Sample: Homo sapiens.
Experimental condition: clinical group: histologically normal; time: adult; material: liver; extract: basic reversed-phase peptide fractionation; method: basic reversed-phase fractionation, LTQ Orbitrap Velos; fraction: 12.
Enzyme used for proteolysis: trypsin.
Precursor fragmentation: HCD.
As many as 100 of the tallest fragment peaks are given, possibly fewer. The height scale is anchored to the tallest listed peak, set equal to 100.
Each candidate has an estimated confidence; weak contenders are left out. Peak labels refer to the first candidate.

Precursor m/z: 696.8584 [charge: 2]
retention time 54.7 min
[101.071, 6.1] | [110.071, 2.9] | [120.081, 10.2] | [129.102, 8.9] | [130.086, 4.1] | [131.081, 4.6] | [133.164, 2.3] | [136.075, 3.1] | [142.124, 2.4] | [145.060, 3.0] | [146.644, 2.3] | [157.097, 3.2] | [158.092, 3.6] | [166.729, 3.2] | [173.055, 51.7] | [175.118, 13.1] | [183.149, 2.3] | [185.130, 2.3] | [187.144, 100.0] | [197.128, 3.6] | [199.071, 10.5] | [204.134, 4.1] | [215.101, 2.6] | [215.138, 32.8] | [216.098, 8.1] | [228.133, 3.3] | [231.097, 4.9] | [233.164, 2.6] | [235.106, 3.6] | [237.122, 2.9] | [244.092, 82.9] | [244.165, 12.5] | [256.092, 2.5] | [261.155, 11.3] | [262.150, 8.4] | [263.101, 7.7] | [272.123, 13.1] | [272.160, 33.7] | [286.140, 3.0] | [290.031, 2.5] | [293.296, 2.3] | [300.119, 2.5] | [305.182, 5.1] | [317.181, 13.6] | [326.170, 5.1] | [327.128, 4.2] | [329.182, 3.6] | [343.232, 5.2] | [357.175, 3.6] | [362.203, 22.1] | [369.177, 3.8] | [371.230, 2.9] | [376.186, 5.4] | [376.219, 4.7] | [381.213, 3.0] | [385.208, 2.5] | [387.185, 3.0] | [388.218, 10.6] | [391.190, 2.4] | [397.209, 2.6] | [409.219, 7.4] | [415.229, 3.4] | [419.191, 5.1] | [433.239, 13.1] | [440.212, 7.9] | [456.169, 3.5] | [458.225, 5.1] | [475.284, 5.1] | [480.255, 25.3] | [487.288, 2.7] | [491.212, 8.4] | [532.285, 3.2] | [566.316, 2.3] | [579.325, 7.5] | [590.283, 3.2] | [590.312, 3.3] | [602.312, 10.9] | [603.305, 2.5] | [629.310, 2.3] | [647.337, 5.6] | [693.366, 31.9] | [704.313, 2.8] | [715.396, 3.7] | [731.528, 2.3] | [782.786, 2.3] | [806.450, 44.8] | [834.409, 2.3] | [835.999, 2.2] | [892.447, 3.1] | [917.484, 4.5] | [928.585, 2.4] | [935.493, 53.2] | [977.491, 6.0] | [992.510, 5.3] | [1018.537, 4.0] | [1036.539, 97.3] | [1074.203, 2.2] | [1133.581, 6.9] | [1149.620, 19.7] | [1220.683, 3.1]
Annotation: 175.12 = y1, 262.15 = y2, 409.22 = y3, 480.26 = y4, 579.33 = y5, 693.37 = y6, 806.45 = y7, 935.49 = y8, 1036.54 = y9, 1149.62 = y10, 173.06 = b2, 244.09 = b3, 357.18 = b4, 458.23 = b5, 158.09 = y1-NH3, 917.48 = y8-H2O, 1018.54 = y9-H2O, 440.21 = b5-H2O, 145.06 = a2, 216.10 = a3, 329.18 = a4, 185.13 = int AL, 187.14 = int LT-CO, 197.13 = int LT-H2O, 215.14 = int LT, 228.13 = int LN, 231.10 = int TQ(deam), 235.11 = int FS, 120.08 = imm. F
Suggested sequence: DGALTQ(deam)LNVAFSR (0.99)
Formula: C60H97N17O21; Precursor mass error: -1.6 ppm; Share of listed intensity explained: 63%; Cleavages seen: 11 of 12; Protein: NADPH--cytochrome P450 reductase (POR, P16435)